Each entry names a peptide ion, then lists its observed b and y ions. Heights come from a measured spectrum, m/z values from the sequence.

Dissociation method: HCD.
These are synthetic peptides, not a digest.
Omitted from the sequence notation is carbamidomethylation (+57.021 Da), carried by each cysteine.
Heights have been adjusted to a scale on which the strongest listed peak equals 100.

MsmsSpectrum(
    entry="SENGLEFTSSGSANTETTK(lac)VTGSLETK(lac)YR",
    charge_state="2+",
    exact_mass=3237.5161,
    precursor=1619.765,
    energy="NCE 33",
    ms2={1126.5739: (100, "y9"), 1025.5262: (55, "y8"), 1225.6423: (52, "y10"), 639.3461: (31, "y4"), 768.3887: (24, "y5"), 1627.8538: (23, "y13"), 338.1823: (19, "y2"), 538.2984: (18, "y3"), 1526.8060: (18, "y12"), 881.4727: (17, "y6"), 1425.7584: (17, "y11"), 175.1190: (16, "y1"), 1857.9440: (15, "y15"), 968.5048: (14, "y7"), 1971.9869: (13, "y16"), 630.2729: (10, "b6")}
)

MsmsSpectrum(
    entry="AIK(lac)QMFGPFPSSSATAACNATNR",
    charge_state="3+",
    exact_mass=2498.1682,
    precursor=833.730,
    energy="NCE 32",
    ms2={945.4863: (100, "b8"), 175.1190: (82, "y1"), 185.1284: (45, "b2"), 575.2896: (22, "y5"), 848.4335: (21, "b7"), 489.7247: (20, "y9++"), 791.4120: (16, "b6"), 473.2468: (16, "b8++"), 385.2445: (14, "b3"), 513.3031: (9, "b4"), 390.2096: (8, "y3"), 1092.5547: (7, "b9"), 595.3074: (5, "b10++"), 1363.6715: (3, "b12"), 826.3783: (3, "y16++"), 854.8890: (3, "y17++"), 847.4163: (3, "b16++"), 877.3945: (2, "y8"), 978.4421: (2, "y9"), 424.7204: (2, "b7++"), 735.3203: (2, "y6"), 761.3740: (2, "b14++"), 1049.4792: (2, "y10"), 1057.9728: (1, "y20++")}
)

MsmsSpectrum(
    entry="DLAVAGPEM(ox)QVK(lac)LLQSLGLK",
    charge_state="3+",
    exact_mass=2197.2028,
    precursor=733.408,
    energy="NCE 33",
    ms2={300.1554: (100, "b3"), 229.1183: (89, "b2"), 1071.6772: (65, "y9"), 871.5612: (43, "y8"), 758.4771: (40, "y7"), 517.3344: (27, "y5"), 645.3930: (25, "y6"), 317.2183: (23, "y3"), 1170.7456: (22, "y10"), 399.2238: (21, "b4"), 836.4711: (14, "y14++"), 1298.8042: (13, "y11"), 147.1128: (12, "y1"), 864.9819: (10, "y15++"), 900.5004: (10, "y16++"), 430.3024: (9, "y4"), 470.2609: (7, "b5"), 1445.8396: (6, "y12"), 260.1969: (5, "y2"), 527.2824: (5, "b6"), 723.4235: (4, "y12++"), 1127.5402: (4, "b11"), 900.4131: (2, "b9"), 1028.4717: (2, "b10"), 536.3422: (2, "y9++")}
)

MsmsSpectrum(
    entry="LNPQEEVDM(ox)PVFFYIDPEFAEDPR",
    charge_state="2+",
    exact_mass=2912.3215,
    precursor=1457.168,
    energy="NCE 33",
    ms2={272.1717: (100, "y2"), 960.4421: (36, "y8"), 175.1190: (9, "y1"), 1351.6165: (6, "y11"), 1075.4691: (4, "y9"), 1188.5531: (3, "y10"), 1841.8745: (3, "y15"), 582.2882: (3, "b5"), 228.1343: (2, "b2")}
)

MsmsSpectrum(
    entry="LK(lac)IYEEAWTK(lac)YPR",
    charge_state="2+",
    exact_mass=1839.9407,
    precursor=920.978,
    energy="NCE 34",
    ms2={314.2074: (100, "b2"), 922.4781: (65, "y6"), 1414.6637: (60, "y10"), 1527.7478: (57, "y11"), 1251.6005: (30, "y9"), 175.1190: (28, "y1"), 993.5153: (28, "y7"), 1122.5579: (27, "y8"), 427.2915: (25, "b3"), 272.1717: (24, "y2"), 736.3988: (22, "y5"), 435.2350: (17, "y3"), 635.3511: (11, "y4"), 1105.5564: (5, "b8")}
)

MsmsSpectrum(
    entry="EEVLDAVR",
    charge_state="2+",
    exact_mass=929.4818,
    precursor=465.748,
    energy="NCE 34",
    ms2={175.1190: (100, "y1"), 345.2245: (22, "y3"), 460.2514: (22, "y4"), 573.3355: (18, "y5"), 259.0925: (18, "b2"), 672.4039: (11, "y6"), 274.1874: (6, "y2"), 358.1609: (6, "b3")}
)

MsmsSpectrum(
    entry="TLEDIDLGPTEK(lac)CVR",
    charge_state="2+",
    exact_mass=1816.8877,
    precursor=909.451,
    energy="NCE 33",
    ms2={1018.4986: (100, "y8"), 215.1390: (76, "b2"), 175.1190: (49, "y1"), 459.2086: (39, "b4"), 344.1816: (12, "b3"), 687.3196: (11, "b6"), 572.2926: (8, "b5")}
)

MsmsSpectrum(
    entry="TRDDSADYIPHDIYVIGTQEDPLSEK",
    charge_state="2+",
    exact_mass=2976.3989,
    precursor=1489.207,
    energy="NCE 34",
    ms2={573.3243: (100, "y5"), 761.3060: (94, "b7"), 1037.4534: (91, "b9"), 488.2100: (40, "b4"), 1386.5920: (35, "b12")}
)

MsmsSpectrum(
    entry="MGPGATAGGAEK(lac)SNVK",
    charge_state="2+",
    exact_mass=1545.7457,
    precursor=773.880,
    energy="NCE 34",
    ms2={961.4949: (100, "y9"), 1133.5797: (83, "y11"), 1032.5320: (74, "y10"), 147.1128: (58, "y1"), 679.8492: (32, "y14++"), 904.4734: (29, "y8"), 447.2562: (29, "y4"), 647.3723: (25, "y5"), 1261.6383: (22, "y13"), 1204.6168: (18, "y12"), 360.2242: (16, "y3"), 414.1806: (15, "b5"), 776.4149: (14, "y6"), 708.3599: (10, "y15++"), 343.1435: (9, "b4"), 847.4520: (9, "y7"), 286.1220: (7, "b3"), 246.1812: (7, "y2"), 586.2654: (7, "b7"), 1358.6910: (4, "y14"), 1415.7125: (3, "y15"), 515.2283: (3, "b6"), 189.0692: (3, "b2")}
)

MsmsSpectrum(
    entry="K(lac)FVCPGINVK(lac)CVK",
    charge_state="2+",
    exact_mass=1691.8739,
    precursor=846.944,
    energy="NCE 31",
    ms2={147.1128: (100, "y1"), 348.1918: (92, "b2"), 447.2602: (75, "b3"), 607.2908: (15, "b4"), 406.2119: (14, "y3"), 246.1812: (7, "y2"), 704.3436: (5, "b5"), 1345.6967: (5, "y11"), 644.3419: (4, "b10++"), 989.5448: (4, "y8"), 761.3651: (4, "b6"), 437.7282: (3, "b7++"), 673.3520: (2, "y11++"), 1087.5604: (1, "b9"), 724.3572: (1, "b11++")}
)

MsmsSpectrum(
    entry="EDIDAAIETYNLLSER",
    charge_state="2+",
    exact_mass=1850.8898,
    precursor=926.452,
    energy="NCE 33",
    ms2={1124.5582: (100, "y9"), 1237.6423: (70, "y10"), 995.5156: (48, "y8"), 1308.6794: (47, "y11"), 245.0768: (28, "b2"), 391.1936: (22, "y3"), 175.1190: (21, "y1"), 894.4680: (19, "y7"), 1494.7434: (18, "y13"), 1379.7166: (17, "y12"), 615.2620: (17, "b6"), 731.4046: (14, "y6"), 504.2776: (12, "y4"), 304.1616: (9, "y2"), 544.2249: (9, "b5"), 473.1878: (8, "b4"), 358.1609: (7, "b3"), 617.3617: (5, "y5"), 728.3461: (3, "b7"), 804.4174: (1, "y14++"), 857.3887: (1, "b8")}
)

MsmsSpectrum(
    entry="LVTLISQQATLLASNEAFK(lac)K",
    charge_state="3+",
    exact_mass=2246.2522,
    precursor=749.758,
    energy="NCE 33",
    ms2={966.4891: (100, "y8"), 895.4520: (65, "y7"), 1079.5731: (55, "y9"), 213.1598: (54, "b2"), 314.2074: (45, "b3"), 347.2289: (43, "y2"), 147.1128: (38, "y1"), 565.3344: (38, "y4"), 494.2973: (26, "y3"), 540.3755: (16, "b5")}
)

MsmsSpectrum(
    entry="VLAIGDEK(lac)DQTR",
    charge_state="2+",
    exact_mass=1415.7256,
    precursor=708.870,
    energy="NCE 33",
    ms2={1020.4592: (100, "y8"), 175.1190: (53, "y1"), 1204.5804: (46, "y10"), 213.1598: (42, "b2"), 284.1969: (37, "b3"), 1133.5433: (27, "y9"), 848.4108: (17, "y6"), 963.4378: (16, "y7"), 404.2252: (11, "y3"), 719.3682: (9, "y5"), 519.2521: (9, "y4"), 571.2904: (5, "b10++"), 567.2753: (4, "y9++")}
)